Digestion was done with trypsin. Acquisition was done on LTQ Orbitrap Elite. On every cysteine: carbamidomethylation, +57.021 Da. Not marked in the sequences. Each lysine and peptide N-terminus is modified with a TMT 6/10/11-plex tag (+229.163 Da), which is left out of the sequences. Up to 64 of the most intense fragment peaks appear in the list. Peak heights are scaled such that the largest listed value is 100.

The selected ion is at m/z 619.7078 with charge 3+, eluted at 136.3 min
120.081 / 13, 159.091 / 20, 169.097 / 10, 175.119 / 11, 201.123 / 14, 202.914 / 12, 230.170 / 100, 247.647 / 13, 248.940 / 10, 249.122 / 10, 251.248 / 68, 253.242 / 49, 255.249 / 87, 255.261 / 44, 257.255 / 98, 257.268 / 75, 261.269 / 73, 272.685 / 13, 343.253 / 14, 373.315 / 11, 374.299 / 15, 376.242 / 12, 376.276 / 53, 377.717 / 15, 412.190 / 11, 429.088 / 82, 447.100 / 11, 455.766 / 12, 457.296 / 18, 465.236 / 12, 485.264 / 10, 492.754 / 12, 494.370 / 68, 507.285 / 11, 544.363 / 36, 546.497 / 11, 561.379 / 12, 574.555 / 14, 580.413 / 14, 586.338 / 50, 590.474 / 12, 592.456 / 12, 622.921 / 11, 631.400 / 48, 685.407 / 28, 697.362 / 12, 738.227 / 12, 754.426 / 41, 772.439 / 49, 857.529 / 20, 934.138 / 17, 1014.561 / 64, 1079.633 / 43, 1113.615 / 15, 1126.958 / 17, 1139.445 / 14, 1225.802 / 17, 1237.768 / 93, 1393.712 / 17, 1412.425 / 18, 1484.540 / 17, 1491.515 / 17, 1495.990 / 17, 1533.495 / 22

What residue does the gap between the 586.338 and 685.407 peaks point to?
Gap 99.069: valine (V), residue mass 99.068.

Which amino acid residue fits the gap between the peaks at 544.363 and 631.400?
It works out to 87.037, which fits serine (S) (residue mass 87.032).

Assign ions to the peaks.
376.276 = y1, 544.363 = y3, 272.685 = y3^2, 631.400 = y4, 343.253 = b1, 457.296 = b2, 586.338 = b3, 685.407 = b4, 772.439 = b5, 1014.561 = b7, 754.426 = b5-H2O, 230.170 = intact tag

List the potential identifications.
LNEVSIEVISPAK
Chance of being right: 0.99